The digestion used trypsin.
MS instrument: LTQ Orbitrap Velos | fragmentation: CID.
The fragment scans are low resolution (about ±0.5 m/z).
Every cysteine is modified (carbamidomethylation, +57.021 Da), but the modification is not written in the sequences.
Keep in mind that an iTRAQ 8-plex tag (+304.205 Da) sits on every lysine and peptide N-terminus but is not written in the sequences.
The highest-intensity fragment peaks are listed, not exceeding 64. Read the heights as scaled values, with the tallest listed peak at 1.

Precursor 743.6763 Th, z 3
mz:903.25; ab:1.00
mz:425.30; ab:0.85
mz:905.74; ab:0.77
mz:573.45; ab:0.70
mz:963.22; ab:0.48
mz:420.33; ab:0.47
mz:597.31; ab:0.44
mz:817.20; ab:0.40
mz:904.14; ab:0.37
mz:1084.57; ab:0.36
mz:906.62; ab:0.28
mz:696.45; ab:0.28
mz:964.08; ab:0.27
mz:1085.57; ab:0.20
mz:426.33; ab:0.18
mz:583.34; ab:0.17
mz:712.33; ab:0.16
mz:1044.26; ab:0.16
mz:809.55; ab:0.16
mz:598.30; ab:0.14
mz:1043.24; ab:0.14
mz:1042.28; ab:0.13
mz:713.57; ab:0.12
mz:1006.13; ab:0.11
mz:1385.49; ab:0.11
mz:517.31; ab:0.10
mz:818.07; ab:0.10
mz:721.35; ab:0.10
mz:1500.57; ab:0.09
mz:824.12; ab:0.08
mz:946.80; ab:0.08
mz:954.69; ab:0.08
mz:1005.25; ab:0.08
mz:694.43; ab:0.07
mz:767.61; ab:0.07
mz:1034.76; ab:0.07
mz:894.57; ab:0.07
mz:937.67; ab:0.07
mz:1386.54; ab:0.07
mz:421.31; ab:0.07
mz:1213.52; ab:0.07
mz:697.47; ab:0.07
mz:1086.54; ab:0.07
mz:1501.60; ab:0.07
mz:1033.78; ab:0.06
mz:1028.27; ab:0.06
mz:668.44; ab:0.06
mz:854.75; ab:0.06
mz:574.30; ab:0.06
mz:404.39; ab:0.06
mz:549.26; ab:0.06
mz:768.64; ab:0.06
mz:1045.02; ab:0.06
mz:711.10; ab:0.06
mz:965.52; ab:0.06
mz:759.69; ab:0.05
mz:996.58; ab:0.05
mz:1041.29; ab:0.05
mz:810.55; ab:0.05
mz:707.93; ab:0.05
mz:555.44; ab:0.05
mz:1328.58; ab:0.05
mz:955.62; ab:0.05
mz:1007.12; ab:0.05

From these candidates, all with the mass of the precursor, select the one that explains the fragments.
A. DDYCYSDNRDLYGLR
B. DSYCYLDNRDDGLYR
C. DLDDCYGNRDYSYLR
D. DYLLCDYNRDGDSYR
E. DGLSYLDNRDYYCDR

Option D, DYLLCDYNRDGDSYR.

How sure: near certain
Ions assigned: {"b1": 420.33, "b1 iso1": 421.31, "y3": 425.30, "y3 iso1": 426.33, "a2": 555.44, "y9(2+)": 573.45, "b2": 583.34, "y5": 597.31, "y5 iso1": 598.30, "a3": 668.44, "b3": 696.45, "b3 iso1": 697.47, "y11(2+)": 711.10, "y6": 712.33, "b9(2+)": 759.69, "y12(2+)": 767.61, "b4": 809.55, "b4 iso1": 810.55, "b10(2+)": 817.20, "y13(2+)": 824.12, "b12(2+)": 903.25, "y14(2+)": 905.74, "b14(2+)": 1028.27, "b6": 1084.57, "b6 iso1": 1085.57}